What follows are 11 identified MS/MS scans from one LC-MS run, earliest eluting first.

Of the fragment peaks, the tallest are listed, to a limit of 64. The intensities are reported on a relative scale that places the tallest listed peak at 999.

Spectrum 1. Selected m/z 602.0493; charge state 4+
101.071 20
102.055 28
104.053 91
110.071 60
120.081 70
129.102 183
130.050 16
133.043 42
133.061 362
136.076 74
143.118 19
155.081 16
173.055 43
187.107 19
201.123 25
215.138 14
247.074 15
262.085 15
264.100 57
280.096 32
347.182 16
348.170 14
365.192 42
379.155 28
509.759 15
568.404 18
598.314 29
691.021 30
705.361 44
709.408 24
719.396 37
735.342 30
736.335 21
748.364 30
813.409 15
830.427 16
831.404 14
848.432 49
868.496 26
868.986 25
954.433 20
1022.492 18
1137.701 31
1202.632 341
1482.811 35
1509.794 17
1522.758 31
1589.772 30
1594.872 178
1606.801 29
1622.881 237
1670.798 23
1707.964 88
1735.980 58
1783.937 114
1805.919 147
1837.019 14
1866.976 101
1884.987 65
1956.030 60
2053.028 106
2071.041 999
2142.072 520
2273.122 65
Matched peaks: y(1) = 133.061, y(2) = 264.100, b(12) = 1482.811, b(15) = 1783.937, b(16) = 1884.987, b(17) = 1956.030, b(18) = 2071.041, b(18)+++ = 691.021, b(19) = 2142.072, b(20) = 2273.122, y(2)-NH3 = 247.074, b(16)-H2O = 1866.976, b(18)-H2O = 2053.028, imm(Q) = 101.071, imm(E) = 102.055, imm(M) = 104.053
First choice: ASRRKLQRELEDATETADAMN - 0.90
Error: -3.5 ppm
Precursor neutral mass: 2404.168 Da

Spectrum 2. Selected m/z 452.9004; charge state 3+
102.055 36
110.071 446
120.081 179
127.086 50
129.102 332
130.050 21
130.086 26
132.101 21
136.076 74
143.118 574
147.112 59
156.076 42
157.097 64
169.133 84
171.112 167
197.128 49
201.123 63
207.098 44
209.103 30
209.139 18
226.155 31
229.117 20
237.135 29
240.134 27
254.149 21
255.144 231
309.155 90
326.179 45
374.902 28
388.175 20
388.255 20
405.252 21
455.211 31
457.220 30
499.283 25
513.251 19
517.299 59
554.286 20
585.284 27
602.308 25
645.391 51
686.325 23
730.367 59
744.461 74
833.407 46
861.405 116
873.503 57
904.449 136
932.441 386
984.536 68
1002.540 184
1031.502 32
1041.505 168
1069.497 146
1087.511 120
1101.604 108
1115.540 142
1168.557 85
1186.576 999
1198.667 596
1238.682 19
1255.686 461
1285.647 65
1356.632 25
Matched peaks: y(2) = 255.144, y(3) = 326.179, y(4) = 457.220, y(4)++ = 229.117, y(5) = 585.284, y(6) = 686.325, y(9) = 1115.540, y(10) = 1186.576, y(11) = 1285.647, b(2) = 171.112, b(9) = 1031.502, y(2)-H2O = 237.135, y(10)-H2O = 1168.557, a(2) = 143.118, int(AC(cam)R) = 388.175, imm(H) = 110.071
First choice: AVAC(cam)RLTQMAHV - 0.99
Error: -0.6 ppm
Precursor neutral mass: 1355.679 Da
Another precursor seems to contribute: VGPVEEVKELQK (3+), giving y(1) = 147.112, b(2) = 157.097, b(3) = 254.149, y(3) = 388.255, y(4) = 517.299, y(5) = 645.391, y(6) = 744.461, y(7) = 873.503, y(8) = 1002.540, y(9) = 1101.604, y(10) = 1198.667, y(11) = 1255.686

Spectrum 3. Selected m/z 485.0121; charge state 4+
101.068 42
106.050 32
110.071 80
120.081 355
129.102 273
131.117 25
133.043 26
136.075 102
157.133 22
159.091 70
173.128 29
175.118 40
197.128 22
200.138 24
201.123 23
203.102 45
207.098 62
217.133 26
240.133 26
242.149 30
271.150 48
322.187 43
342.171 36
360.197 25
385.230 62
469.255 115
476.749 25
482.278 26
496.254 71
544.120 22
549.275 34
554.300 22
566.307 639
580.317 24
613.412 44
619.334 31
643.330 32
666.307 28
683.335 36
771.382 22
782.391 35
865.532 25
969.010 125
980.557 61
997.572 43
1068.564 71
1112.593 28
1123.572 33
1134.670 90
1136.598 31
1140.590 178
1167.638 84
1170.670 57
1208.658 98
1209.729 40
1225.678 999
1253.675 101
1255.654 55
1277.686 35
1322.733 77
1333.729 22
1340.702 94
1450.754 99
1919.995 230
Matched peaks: y(3) = 360.197, y(5) = 683.335, y(5)++ = 342.171, b(2) = 271.150, b(5) = 643.330, b(6) = 771.382, y(5)-NH3 = 666.307, b(10)-NH3++ = 619.334, parent++ = 969.010, imm(H) = 110.071, imm(F) = 120.081, imm(W) = 159.091
First choice: RNPQFQKLLEWHRAN - 0.90
Error: +0.7 ppm
Precursor neutral mass: 1936.019 Da

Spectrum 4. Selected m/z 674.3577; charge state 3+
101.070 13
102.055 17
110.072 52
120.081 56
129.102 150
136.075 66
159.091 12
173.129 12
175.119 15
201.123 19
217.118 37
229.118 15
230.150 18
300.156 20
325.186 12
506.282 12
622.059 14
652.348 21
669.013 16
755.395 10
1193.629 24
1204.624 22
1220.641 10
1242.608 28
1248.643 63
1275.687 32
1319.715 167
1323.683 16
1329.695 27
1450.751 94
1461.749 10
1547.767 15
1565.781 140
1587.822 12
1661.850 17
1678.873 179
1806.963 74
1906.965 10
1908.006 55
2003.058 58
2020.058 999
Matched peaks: y(1) = 175.119, y(10) = 1193.629, y(12) = 1450.751, y(13) = 1565.781, y(14) = 1678.873, y(15) = 1806.963, y(16) = 1908.006, y(13)-H2O = 1547.767, y(14)-NH3 = 1661.850, b(3)-H2O = 325.186, imm(E) = 102.055, imm(Y) = 136.075
First choice: (ac)-ATKIDKEAC(cam)RAAYNLVR - 0.90
Error: -0.6 ppm
Precursor neutral mass: 2020.051 Da

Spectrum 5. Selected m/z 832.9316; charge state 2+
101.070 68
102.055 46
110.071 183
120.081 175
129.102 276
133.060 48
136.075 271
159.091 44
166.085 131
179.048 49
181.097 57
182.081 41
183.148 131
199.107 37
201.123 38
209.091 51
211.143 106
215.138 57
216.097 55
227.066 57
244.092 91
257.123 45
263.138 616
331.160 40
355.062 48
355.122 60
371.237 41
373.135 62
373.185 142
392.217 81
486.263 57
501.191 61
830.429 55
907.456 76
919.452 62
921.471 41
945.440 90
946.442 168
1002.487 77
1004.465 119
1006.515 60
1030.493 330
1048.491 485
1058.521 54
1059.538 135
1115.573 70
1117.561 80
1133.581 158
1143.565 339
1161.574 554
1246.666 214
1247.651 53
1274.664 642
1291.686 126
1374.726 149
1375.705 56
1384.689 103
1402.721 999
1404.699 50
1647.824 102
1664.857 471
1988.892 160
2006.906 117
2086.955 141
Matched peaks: y(1) = 166.085, y(2) = 263.138, b(2) = 216.097, b(9) = 1048.491, b(10) = 1161.574, b(11) = 1274.664, b(12) = 1402.721, y(3)-H2O = 373.185, y(9)-NH3 = 1058.521, b(9)-H2O = 1030.493, b(10)-H2O = 1143.565, a(10) = 1133.581, a(11) = 1246.666, a(12) = 1374.726, parent = 1664.857, int(TL) = 215.138, imm(Q) = 101.070, imm(H) = 110.071, imm(F) = 120.081, imm(Y) = 136.075
First choice: TNAFRYGHTLIQPF - 0.90
Error: +0.9 ppm
Precursor neutral mass: 1663.849 Da

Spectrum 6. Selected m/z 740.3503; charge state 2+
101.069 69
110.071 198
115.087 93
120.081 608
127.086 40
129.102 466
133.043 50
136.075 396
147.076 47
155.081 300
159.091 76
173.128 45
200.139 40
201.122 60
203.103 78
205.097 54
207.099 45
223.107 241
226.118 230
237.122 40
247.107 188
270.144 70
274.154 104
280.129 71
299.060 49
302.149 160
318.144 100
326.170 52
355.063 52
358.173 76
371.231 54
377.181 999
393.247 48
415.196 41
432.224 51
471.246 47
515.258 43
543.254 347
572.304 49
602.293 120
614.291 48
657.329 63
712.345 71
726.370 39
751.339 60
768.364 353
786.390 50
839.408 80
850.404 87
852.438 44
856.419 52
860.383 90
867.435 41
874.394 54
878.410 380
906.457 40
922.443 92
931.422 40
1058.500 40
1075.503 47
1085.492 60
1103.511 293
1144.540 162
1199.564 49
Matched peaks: y(2) = 223.107, y(3) = 280.129, y(4) = 377.181, y(6) = 602.293, y(11) = 1144.540, b(8) = 878.410, b(10) = 1103.511, y(2)-H2O = 205.097, b(2)-H2O = 247.107, b(3)-H2O = 318.144, b(4)-H2O = 415.196, b(8)-H2O = 860.383, b(10)-H2O = 1085.492, a(2) = 237.122, a(8) = 850.404, int(PG-CO) = 127.086, int(PG) = 155.081, int(QP) = 226.118, int(TAP) = 270.144, int(PGF) = 302.149, int(PPY) = 358.173, int(PPYGQ) = 543.254, imm(F) = 120.081, imm(Y) = 136.075
First choice: YTAPPYGQPQPGFG - 0.90
Error: +2.0 ppm
Precursor neutral mass: 1478.686 Da

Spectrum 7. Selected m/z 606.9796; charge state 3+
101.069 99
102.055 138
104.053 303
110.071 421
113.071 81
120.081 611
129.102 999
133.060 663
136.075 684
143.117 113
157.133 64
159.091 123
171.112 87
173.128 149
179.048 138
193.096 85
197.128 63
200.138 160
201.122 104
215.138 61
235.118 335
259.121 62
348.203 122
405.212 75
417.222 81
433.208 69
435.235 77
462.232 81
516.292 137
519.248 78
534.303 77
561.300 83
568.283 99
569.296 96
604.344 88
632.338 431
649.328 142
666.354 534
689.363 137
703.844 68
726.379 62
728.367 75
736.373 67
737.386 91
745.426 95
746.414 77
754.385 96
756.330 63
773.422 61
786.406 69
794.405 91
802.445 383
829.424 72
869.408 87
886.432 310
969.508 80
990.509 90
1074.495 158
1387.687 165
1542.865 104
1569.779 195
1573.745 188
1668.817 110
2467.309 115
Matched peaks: y(1) = 133.060, y(5) = 569.296, y(6) = 666.354, y(7) = 829.424, y(8) = 886.432, y(10) = 1074.495, b(2) = 200.138, b(4) = 462.232, b(5) = 519.248, b(6) = 632.338, b(7) = 745.426, b(8) = 802.445, b(10) = 990.509, b(13) = 1387.687, b(15)++ = 794.405, y(6)-NH3 = 649.328, y(8)-NH3 = 869.408, b(11)-H2O++ = 568.283, b(15)-H2O = 1569.779, a(6) = 604.344, int(GI-CO) = 143.117, int(GI) = 171.112, int(IS-CO) = 173.128, int(IS) = 201.122, int(PH) = 235.118, int(PHI) = 348.203, int(FDGI) = 433.208, int(PHIS) = 435.235, int(PHISV) = 534.303, imm(M) = 104.053, imm(H) = 110.071, imm(F) = 120.081, imm(Y) = 136.075
First choice: AKFDGILGMGYPHISVN - 0.99
Error: +1.9 ppm
Precursor neutral mass: 1817.917 Da

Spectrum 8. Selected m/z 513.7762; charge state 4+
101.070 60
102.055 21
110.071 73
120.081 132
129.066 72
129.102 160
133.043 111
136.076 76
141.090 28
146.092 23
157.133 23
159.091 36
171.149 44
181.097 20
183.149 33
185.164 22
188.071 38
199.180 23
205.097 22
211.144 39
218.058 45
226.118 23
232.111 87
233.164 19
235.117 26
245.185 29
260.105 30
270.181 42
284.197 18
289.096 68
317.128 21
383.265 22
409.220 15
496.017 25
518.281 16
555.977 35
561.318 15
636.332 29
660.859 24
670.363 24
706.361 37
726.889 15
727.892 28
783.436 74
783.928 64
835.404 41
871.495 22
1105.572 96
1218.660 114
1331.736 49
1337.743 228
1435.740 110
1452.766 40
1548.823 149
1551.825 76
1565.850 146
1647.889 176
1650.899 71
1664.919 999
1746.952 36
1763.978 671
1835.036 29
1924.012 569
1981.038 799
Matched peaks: y(2) = 245.185, y(10) = 1337.743, y(11) = 1452.766, y(11)++ = 726.889, y(12) = 1565.850, y(12)++ = 783.436, y(13) = 1664.919, y(14) = 1763.978, y(15) = 1924.012, y(16) = 1981.038, y(16)++++ = 496.017, b(2) = 129.066, b(3) = 289.096, y(10)-NH3++ = 660.859, y(11)-NH3 = 1435.740, y(12)-NH3 = 1548.823, y(13)-NH3 = 1647.889, y(14)-NH3 = 1746.952, a(2) = 101.070, int(GC(cam)) = 218.058, int(C(cam)V-CO) = 232.111, int(C(cam)V) = 260.105, int(GC(cam)V) = 317.128, imm(E) = 102.055, imm(F) = 120.081, imm(C(cam)) = 133.043, imm(Y) = 136.076
First choice: AGC(cam)VVLDEAFRRYRNLL - 0.99
Error: +1.1 ppm
Precursor neutral mass: 2051.076 Da

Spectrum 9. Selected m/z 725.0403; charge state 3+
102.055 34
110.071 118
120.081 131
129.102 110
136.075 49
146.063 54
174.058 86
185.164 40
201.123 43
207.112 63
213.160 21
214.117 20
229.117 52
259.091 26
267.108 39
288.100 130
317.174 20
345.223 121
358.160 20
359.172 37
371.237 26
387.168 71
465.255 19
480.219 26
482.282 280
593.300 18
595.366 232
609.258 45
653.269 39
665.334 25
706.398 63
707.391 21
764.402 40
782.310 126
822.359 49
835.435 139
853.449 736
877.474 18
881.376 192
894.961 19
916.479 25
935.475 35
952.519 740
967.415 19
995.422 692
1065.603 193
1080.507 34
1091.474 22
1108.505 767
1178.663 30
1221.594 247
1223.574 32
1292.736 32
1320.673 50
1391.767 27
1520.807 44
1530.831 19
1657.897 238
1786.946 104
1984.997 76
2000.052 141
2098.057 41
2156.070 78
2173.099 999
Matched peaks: y(3) = 345.223, y(4) = 482.282, y(5) = 595.366, y(7) = 853.449, y(8) = 952.519, y(9) = 1065.603, y(11) = 1292.736, y(14) = 1657.897, y(15) = 1786.946, y(17) = 2000.052, b(1) = 174.058, b(2) = 288.100, b(3) = 387.168, b(5) = 653.269, b(6) = 782.310, b(7) = 881.376, b(8) = 995.422, b(9) = 1108.505, b(10) = 1221.594, b(16) = 1984.997, b(17) = 2098.057, y(4)-NH3 = 465.255, y(6)-H2O = 706.398, y(7)-H2O = 835.435, b(9)-NH3 = 1091.474, a(1) = 146.063, a(3) = 359.172, a(9) = 1080.507, parent = 2173.099, int(LV-CO) = 185.164, int(VE-CO) = 201.123, int(LV) = 213.160, int(NV) = 214.117, int(VE) = 229.117, int(EE) = 259.091, int(EH) = 267.108, int(VEE) = 358.160, int(NVEH) = 480.219, imm(E) = 102.055, imm(H) = 110.071
First choice: (ac)-MNVEHEVNLLVEEIHRLG - 0.99
Error: -0.3 ppm
Precursor neutral mass: 2172.099 Da

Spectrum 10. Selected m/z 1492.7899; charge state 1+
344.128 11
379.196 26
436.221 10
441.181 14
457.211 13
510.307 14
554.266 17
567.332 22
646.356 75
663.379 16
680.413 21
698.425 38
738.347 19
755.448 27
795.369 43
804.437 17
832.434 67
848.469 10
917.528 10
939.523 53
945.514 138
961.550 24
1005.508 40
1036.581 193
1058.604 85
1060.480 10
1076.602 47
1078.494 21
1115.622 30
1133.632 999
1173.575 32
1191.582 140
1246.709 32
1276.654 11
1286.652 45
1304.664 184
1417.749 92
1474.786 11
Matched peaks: y(6) = 698.425, y(7) = 755.448, y(9) = 939.523, y(10) = 1036.581, y(11) = 1133.632, y(12) = 1246.709, b(4) = 457.211, b(5) = 554.266, b(7) = 738.347, b(8) = 795.369, b(10) = 1005.508, b(11) = 1191.582, b(12) = 1304.664, b(13) = 1417.749, y(11)-H2O = 1115.622, b(11)-H2O = 1173.575, b(12)-H2O = 1286.652, parent-H2O = 1474.786, int(PPPS) = 379.196, int(PPPSG) = 436.221, int(PLWI) = 510.307
First choice: MDIPPPSGPLWILG - 0.99
Error: +2.0 ppm
Precursor neutral mass: 1491.783 Da

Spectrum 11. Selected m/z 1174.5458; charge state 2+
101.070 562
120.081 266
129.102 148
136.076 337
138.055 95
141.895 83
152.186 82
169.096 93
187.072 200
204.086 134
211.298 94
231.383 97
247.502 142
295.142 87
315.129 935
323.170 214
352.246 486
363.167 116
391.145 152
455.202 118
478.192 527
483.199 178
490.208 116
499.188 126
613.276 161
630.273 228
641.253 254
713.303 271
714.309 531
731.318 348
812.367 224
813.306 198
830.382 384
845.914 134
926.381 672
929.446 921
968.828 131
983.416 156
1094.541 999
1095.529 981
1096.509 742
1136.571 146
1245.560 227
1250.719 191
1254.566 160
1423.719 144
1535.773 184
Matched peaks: y(9) = 1094.541, y(14) = 1535.773, b(2) = 187.072, b(3) = 315.129, b(4) = 478.192, b(5) = 641.253, b(7) = 813.306, b(8) = 926.381, b(9) = 983.416, b(10) = 1096.509, b(12) = 1254.566, int(PPQ) = 323.170, int(AQY) = 363.167, int(PPQC(cam)) = 483.199, int(PPQC(cam)F) = 630.273, int(PPQC(cam)FT) = 731.318, imm(Q) = 101.070, imm(F) = 120.081, imm(Y) = 136.076
First choice: DAQYYGDIGIGTPPQC(cam)FTVVF - 0.90
Error: -2.6 ppm
Precursor neutral mass: 2347.077 Da

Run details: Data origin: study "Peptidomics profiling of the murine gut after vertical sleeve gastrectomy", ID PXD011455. Species of origin: Mus musculus. The study asks whether raised plasma GLP-1 and PYY after bariatric surgery come from changes in gut hormone production. Peptides were profiled in stomach, intestinal regions and pancreas of mice after vertical sleeve gastrectomy or sham surgery. Recorded for this sample: extract: 80% acetonitrile supernatant, HLB solid phase extraction, reduced and alkylated peptides. Enzyme: none (no digestion step). The instrument was Q Exactive.